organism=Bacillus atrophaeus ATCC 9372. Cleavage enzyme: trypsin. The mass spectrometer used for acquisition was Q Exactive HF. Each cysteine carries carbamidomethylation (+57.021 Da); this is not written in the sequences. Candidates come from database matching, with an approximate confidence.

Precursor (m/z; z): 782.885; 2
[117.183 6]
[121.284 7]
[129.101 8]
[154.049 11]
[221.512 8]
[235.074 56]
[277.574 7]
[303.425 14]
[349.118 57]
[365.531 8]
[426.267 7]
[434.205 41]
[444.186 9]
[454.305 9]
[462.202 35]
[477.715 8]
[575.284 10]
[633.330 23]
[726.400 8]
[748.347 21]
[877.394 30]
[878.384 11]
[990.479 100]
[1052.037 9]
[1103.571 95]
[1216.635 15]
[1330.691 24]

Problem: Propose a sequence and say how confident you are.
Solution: SM(ox)NIILEDTAQGTR [high]

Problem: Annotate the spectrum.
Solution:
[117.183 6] ?
[121.284 7] ?
[129.101 8] ?
[154.049 11] ?
[221.512 8] ?
[235.074 56] b(2)
[277.574 7] ?
[303.425 14] ?
[349.118 57] b(3)
[365.531 8] ?
[426.267 7] ?
[434.205 41] a(4)
[444.186 9] b(4)-H2O
[454.305 9] ?
[462.202 35] b(4)
[477.715 8] ?
[575.284 10] b(5)
[633.330 23] y(6)
[726.400 8] ?
[748.347 21] y(7)
[877.394 30] y(8)
[878.384 11] ?
[990.479 100] y(9)
[1052.037 9] ?
[1103.571 95] y(10)
[1216.635 15] y(11)
[1330.691 24] y(12)